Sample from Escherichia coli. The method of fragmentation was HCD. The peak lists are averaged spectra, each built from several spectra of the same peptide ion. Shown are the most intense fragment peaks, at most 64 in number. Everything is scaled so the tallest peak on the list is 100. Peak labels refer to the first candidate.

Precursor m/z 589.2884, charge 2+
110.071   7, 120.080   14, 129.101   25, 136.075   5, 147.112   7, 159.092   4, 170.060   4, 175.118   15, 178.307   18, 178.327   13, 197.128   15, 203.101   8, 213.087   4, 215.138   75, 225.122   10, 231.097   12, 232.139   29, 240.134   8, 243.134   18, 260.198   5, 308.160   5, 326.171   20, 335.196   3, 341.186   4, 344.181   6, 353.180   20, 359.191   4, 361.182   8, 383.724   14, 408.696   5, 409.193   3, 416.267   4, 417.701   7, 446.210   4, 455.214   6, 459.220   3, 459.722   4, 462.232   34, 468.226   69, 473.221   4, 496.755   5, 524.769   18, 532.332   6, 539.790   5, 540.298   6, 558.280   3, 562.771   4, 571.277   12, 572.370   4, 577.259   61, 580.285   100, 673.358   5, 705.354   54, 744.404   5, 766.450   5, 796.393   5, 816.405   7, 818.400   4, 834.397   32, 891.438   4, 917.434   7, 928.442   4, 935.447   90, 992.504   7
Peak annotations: 175.118 y1+; 203.101 internal-TE-CO; 213.087 internal-TE-H2O; 215.138 a2+; 225.122 b2-H2O+; 231.097 internal-TE; 232.139 y2+; 243.134 b2+; 326.171 b3-H2O+; 341.186 internal-TEK-H2O; 344.181 b3+; 353.180 y6++; 359.191 internal-TEK; 361.182 y3+; 408.696 y7-H2O++; 409.193 y7-H2O++ isotope; 417.701 y7++; 455.214 b4-H2O+; 459.220 y8-H2O++; 459.722 y8-H2O++ isotope; 462.232 y4+; 468.226 y8++; 473.221 b4+; 524.769 y9++; 577.259 y5+; 580.285 precursor-H2O++; 705.354 y6+; 834.397 y7+; 917.434 y8-H2O+; 935.447 y8+
Likeliest peptide: EITEKDTEGR (prob. 99%)
Calculated mass: 1176.5622 Da | Intensity explained: 75% | Backbone bonds with an ion: 9 of 9 | Species: Escherichia coli